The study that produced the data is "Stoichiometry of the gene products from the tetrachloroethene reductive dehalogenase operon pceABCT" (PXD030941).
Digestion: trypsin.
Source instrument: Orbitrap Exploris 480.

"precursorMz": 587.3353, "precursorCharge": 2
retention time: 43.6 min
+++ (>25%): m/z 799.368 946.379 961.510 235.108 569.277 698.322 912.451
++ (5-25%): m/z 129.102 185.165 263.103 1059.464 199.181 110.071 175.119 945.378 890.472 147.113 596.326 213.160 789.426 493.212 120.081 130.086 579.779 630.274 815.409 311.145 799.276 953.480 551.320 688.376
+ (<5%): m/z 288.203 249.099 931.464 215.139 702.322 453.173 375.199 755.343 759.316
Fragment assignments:
mz,ion
147.113,y1 +K
551.320,y5
688.376,y6 +H
789.426,y7 +T
890.472,y8 +T
961.510,y9 +A
213.160,b2 +IV
129.102,y1-H2O
130.086,y1-NH3
185.165,a2
110.071,imm. H
Assignment: IVATTHYGALK
Confidence: 99%
Lower-ranked matches: none close
Formula: C54H88N14O15 | Monoisotopic mass: 1172.6554 Da | Precursor error: +0.6 ppm | Bonds covered: 6 of 10 | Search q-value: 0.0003 | Order not fixed by the main ion series: I1-V2, Y7-L10
Probable second peptide in the scan: DFITEGHAER/2 at m/z 587.78, with y1 175.119, b2 263.103, y3 375.199, y5 569.277, y6 698.322, y7 799.368, y8 912.451